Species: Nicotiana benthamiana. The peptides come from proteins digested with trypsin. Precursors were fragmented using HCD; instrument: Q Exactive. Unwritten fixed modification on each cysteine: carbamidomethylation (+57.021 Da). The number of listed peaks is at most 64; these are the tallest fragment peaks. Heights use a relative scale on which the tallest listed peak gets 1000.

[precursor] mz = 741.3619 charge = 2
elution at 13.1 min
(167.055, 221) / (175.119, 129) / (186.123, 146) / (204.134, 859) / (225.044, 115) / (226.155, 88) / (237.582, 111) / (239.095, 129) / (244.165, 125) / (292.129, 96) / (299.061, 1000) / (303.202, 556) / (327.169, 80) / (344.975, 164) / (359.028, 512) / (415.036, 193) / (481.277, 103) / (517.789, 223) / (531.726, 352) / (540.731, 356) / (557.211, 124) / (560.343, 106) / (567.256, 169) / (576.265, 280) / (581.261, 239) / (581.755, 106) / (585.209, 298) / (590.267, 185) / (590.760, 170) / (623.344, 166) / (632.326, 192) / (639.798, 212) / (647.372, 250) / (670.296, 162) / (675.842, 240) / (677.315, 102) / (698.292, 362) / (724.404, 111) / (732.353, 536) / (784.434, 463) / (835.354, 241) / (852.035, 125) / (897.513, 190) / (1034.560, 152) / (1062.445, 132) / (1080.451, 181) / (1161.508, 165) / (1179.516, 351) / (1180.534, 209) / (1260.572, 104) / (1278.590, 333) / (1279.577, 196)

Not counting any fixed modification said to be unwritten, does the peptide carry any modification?
No, none to report.

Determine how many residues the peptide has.
Number of residues: 15.

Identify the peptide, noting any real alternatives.
MSGGDHIHSGTVVGK
Assignment confidence: 99%
Other possibilities: n/a

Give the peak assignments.
- 186.123: y2-H2O
- 204.134: y2
- 303.202: y3
- 517.789: y10²⁺
- 531.726: b11-H2O²⁺
- 540.731: b11²⁺
- 557.211: a6
- 560.343: y6
- 581.261: b12-H2O²⁺
- 585.209: b6
- 590.267: b12²⁺
- 632.326: y13²⁺
- 639.798: b13²⁺
- 647.372: y7
- 670.296: a7
- 675.842: y14²⁺
- 698.292: b7
- 732.353: prec-H2O²⁺
- 784.434: y8
- 835.354: b8
- 897.513: y9
- 1062.445: b11-H2O
- 1080.451: b11
- 1161.508: b12-H2O
- 1179.516: b12
- 1260.572: b13-H2O
- 1278.590: b13

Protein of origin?
Ribulose bisphosphate carboxylase large chain (rbcL, Q3C1J4, Nicotiana sylvestris), residues 320 to 334; it is shared, with other genes numbering 1.

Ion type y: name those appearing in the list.
y2, y3, y6, y7, y8, y9, y10, y13 and y14.